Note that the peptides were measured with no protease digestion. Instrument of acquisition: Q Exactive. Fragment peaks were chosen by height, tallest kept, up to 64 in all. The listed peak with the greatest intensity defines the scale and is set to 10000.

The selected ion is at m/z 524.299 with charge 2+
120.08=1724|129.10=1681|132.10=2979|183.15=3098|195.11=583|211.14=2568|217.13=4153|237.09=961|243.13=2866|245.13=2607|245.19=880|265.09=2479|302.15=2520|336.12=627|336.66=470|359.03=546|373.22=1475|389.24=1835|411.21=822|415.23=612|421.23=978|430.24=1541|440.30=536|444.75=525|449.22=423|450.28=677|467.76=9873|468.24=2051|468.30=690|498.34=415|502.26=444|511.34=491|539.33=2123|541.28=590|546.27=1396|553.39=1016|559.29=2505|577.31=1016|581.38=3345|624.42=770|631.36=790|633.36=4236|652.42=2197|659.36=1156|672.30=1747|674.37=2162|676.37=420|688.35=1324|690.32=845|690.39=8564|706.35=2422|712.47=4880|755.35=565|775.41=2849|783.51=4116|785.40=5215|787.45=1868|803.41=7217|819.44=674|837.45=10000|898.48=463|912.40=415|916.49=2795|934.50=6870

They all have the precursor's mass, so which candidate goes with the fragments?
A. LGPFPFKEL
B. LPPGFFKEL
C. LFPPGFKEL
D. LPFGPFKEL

D, that is, LPFGPFKEL. Count the b and y ions that match: 9 for A, 9 for B, 8 for C and 12 for D.

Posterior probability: 0.99
Labelled peaks: imm(F) at 120.08 | y1 at 132.10 | a2 at 183.15 | b2 at 211.14 | PF-CO internal at 217.13 | y2-H2O at 243.13 | PF internal at 245.13 | PFG internal at 302.15 | PFK internal at 373.22 | y3 at 389.24 | b4 at 415.23 | GPFK internal at 430.24 | FGPF internal at 449.22 | y8++ at 467.76 | PFKE internal at 502.26 | PFGPF internal at 546.27 | a6 at 631.36 | y5 at 633.36 | b6 at 659.36 | PFGPFK internal at 674.37 | y6 at 690.39 | b7 at 787.45 | y7-H2O at 819.44 | y7 at 837.45 | b8-H2O at 898.48 | b8 at 916.49 | y8 at 934.50